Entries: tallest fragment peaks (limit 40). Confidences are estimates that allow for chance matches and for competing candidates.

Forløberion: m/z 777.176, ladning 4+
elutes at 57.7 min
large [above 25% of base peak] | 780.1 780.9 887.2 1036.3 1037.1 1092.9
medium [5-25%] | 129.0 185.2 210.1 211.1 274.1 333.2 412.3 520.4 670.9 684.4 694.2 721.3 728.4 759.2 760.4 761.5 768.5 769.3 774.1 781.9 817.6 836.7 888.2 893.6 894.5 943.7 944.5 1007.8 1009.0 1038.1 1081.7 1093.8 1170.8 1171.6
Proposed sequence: IAGDAPLQGVLGGALTIPCHVHYLRPPPSR
Chance of being right: 0.90
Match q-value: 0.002
Protein: Brevican core protein (BCAN, Q96GW7)
Species: Homo sapiens
Order not fixed by the main ion series: I1-A2, G3-A5, P6-Q8, G9-V10, G13-A14, P18-R30
Peak annotations:
y13++ 780.1
y19++ 1036.3
y20++ 1092.9
y15++ 887.2
a10+ 894.5
y16++ 943.7
y25+++ 893.6
y18++ 1007.8
y14++ 836.7
y22++ 1170.8
b2+ 185.2

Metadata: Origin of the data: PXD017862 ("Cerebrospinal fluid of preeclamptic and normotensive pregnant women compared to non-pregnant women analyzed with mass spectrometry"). Species: Homo sapiens. Sample conditions: material: cerebrospinal fluid; clinical group: non-pregnant. Cleaved with trypsin. Acquisition details: instrument Orbitrap Fusion Lumos, fragmentation HCD. Low-resolution MS/MS; allow 0.5 m/z on fragment masses.